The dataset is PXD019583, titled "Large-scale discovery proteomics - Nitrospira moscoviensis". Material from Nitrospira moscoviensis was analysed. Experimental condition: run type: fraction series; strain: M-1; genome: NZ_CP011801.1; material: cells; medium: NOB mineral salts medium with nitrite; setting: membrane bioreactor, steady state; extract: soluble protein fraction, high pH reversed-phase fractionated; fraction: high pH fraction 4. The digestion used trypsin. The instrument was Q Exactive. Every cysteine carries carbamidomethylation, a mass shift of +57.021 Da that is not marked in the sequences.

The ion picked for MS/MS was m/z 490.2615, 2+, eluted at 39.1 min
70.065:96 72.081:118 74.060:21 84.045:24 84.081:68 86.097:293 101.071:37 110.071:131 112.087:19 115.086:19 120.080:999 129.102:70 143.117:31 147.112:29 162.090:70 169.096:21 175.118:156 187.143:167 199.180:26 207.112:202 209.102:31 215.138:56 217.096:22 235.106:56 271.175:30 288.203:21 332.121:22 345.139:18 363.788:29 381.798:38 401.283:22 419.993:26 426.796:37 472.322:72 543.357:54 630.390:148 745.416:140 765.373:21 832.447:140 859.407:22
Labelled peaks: {"175.118": "y1", "288.203": "y2", "401.283": "y3", "472.322": "y4", "543.357": "y5", "630.390": "y6", "745.416": "y7", "832.447": "y8", "235.106": "b2", "271.175": "y2-17", "217.096": "b2-18", "332.121": "b3-18", "207.112": "a2", "345.139": "int DSAA", "86.097": "immonium L/I", "112.087": "immonium R-17", "120.080": "immonium F"}
Possible sequences:
1) FSDSAALIR [0.99]
Modifications: none
Calculated mass: 978.5134 Da
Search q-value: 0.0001
Order taken from the database: none